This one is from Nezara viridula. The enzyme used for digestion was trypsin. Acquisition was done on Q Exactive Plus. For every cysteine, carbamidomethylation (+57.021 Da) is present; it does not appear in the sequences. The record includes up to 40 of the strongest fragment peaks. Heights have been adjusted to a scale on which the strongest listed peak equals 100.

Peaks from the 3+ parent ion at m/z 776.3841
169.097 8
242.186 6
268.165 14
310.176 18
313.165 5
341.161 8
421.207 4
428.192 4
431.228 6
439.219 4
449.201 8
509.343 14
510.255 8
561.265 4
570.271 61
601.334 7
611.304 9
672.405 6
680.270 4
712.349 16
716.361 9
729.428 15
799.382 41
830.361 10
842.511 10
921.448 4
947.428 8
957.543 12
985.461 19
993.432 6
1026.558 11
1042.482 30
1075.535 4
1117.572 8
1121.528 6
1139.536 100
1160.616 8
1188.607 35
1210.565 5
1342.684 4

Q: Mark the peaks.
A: y10 (1139.54) | y10++ (570.27) | y7 (799.38) | b11 (1188.61) | y9 (1042.48) | y8 (985.46) | y2 (310.18) | y6 (712.35) | b7 (729.43) | int. PAV (268.17) | b5 (509.34) | b9 (957.54) | b8 (842.51) | y5 (611.30) | b10 (1117.57) | int. PGW (341.16) | int. PA (169.10) | a11 (1160.62) | int. YGID (449.20) | y4 (510.26) | int. PAVYGI (601.33) | int. PAVY (431.23) | b6 (672.41) | b2 (242.19) | y10-H2O (1121.53) | y11 (1210.57) | y10-H2O++ (561.27) | b13 (1342.68) | int. PGWS (428.19) | y3 (439.22) | y3-H2O (421.21)

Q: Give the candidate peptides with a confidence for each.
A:
* KLPAVYGIDCAPGWSTTAEYK, probability 99%

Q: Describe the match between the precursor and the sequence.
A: The m/z should be 776.3841 in theory, so the error is 0.0 ppm.

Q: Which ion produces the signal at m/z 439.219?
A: For m/z 439.219, the assignment is y3: the last 3 residues (EYK), charge 1+.

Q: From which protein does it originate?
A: GH26 domain-containing protein (NEZAVI_LOCUS674, A0A9P0E386), residues 76 to 96 (shared; other genes: 1).

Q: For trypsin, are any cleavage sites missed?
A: Yes, 1; the enzyme did not cut after K1.